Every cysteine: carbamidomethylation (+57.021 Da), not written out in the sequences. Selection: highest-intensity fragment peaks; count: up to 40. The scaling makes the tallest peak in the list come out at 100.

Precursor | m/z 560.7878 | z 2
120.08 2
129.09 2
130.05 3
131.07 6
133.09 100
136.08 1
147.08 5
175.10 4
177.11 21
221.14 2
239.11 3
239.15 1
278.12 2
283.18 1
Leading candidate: QLYEPLVMQ
Certainty: about even
Fragment annotation: 130.05 y1-NH3 | 136.08 immonium Y | 147.08 y1 | 278.12 y2

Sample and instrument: The sample was sourced from Homo sapiens. Sample conditions: strain: SMS-CTR; material: rhabdomyosarcoma cell line; genotype: HRAS Q61K mutant; extract: multiplexed kinase inhibitor bead enrichment. Peptides were produced with trypsin as the protease. Peptides were fragmented with HCD and the spectra were recorded on Q Exactive HF.